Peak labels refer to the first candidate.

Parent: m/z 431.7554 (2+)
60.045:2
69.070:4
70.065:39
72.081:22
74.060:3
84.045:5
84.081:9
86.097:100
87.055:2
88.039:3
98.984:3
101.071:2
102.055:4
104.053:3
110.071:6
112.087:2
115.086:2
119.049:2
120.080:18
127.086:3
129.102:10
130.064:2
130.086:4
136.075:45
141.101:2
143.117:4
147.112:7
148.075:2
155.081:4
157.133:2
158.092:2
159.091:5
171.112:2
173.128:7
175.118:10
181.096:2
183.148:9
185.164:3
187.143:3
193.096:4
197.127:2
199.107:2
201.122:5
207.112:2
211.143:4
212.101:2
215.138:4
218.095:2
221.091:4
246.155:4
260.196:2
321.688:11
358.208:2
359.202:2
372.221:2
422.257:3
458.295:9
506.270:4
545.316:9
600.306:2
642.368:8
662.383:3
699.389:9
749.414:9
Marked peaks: 147.112: y1 +K, 260.196: y2 +L, 458.295: y4 +PT, 662.383: y6 +GF, 749.414: y7 +S, 201.122: b2 +IS, 129.102: y1-H2O, 130.086: y1-NH3, 173.128: a2, 171.112: internal PT-CO, 181.096: internal PT-H2O, 187.143: internal TL-CO, 197.127: internal TL-H2O, 199.107: internal PT, 215.138: internal TL, 60.045: imm S, 70.065: imm P, 74.060: imm T, 84.081: imm K-NH3, 86.097: imm L/I, 120.080: imm F
Ranking:
- ISGFPTLK 0.98
Mods: none | Matched intensity: 52% | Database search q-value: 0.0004 | Protein match: Protein disulfide-isomerase A5 (PDIA5, A0A671XHK1) | Protein positions: 382-389 | Precursor neutral mass: 861.496 Da

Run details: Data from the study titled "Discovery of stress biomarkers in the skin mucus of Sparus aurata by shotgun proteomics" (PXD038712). Species of origin: Sparus aurata. Sample conditions: material: skin mucus; treatment: hypoxia. Enzymatic digestion was performed using trypsin. Source instrument: Q Exactive.